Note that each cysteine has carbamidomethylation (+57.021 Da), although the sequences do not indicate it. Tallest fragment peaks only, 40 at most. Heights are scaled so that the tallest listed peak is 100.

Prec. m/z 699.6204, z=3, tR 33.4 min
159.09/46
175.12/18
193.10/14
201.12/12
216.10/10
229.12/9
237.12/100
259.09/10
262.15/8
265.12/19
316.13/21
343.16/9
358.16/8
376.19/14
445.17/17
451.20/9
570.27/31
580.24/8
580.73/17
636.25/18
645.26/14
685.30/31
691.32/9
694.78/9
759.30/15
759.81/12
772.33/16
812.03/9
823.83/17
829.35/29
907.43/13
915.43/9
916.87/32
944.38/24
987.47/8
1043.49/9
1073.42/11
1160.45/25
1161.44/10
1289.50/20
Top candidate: TYWEEVESEDGSN[+0.9840]GHNSR
Assignment confidence: 0.99
Modifications: deamidation on N13 | Monoisotopic mass: 2095.8355 Da | Share of listed intensity explained: 86% | Bond coverage: 15 of 17 | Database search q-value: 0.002 | Observed mass: 2095.839 Da
Fragment assignments:
175.12 y1
262.15 y2
376.19 y3
570.27 y5
685.30 y6
343.16 y6^2
772.33 y7
829.35 y8
944.38 y9
1073.42 y10
1160.45 y11
580.73 y11^2
1289.50 y12
645.26 y12^2
694.78 y13^2
759.30 y14^2
823.83 y15^2
916.87 y16^2
265.12 b2
451.20 b3
580.24 b4
636.25 y12-H2O^2
237.12 a2
201.12 EV-CO internal
229.12 EV internal
259.09 EE internal
316.13 WE internal
358.16 EEV internal
445.17 WEE internal
159.09 imm(W)

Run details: Origin (species): Arabidopsis thaliana. The enzyme used for digestion was trypsin.